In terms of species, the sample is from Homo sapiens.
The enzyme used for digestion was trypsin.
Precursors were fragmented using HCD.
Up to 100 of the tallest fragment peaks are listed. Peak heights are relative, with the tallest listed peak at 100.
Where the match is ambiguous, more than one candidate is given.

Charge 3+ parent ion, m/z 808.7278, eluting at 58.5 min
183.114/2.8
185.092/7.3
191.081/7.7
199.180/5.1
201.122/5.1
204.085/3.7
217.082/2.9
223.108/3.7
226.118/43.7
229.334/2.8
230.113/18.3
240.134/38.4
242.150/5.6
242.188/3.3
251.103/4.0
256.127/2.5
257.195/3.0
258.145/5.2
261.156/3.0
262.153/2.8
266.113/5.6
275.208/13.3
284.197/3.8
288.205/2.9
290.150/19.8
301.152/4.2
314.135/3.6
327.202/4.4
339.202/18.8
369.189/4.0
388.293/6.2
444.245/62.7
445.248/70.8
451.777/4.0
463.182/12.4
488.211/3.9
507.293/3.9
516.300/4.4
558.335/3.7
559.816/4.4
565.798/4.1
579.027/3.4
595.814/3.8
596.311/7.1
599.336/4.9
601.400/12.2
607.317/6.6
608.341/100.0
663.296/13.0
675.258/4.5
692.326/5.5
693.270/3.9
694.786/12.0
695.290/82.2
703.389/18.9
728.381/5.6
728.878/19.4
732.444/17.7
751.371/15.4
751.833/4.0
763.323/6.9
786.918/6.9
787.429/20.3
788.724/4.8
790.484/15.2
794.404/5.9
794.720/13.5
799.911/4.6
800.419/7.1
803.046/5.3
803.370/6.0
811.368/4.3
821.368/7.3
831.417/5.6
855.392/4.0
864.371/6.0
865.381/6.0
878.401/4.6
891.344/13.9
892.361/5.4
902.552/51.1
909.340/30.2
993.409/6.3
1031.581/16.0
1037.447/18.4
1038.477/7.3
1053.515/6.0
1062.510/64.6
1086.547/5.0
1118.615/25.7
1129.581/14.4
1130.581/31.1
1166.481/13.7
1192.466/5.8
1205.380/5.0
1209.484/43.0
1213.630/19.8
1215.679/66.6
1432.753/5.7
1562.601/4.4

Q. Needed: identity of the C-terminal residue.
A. Lysine, i.e. K.

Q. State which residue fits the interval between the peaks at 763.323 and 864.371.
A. Delta = 101.048; match: threonine (T) (residue mass 101.048).

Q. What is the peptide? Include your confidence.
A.
1. (+43.01)-EKPSYDTETDPSEGLMNVLKK (0.99)

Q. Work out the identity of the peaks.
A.
  608.341 y11²⁺
  1215.679 y11
  1062.510 y19²⁺
  902.552 y8
  1209.484 b10
  1118.615 y10
  732.444 y6
  1031.581 y9
  751.371 y20³⁺
  275.208 y2
  463.182 int(PSYD)
  601.400 y5
  763.323 b6
  993.409 b8
  388.293 y3
  865.381 b7 iso1
  864.371 b7
  1053.515 y19-H2O²⁺
  1192.466 b10-NH3
  831.417 y15²⁺
  803.046 precursor-NH3³⁺
  599.336 y11-H2O²⁺
  516.300 y9²⁺
  1562.601 b14-NH3
  327.202 int(NVL)
  559.816 y10²⁺
  301.152 b2
  451.777 y8²⁺
  693.270 int(PSYDTE)
  488.211 b8-H2O²⁺
  507.293 y9-H2O²⁺
  314.135 int(TDP)
  257.195 y2-H2O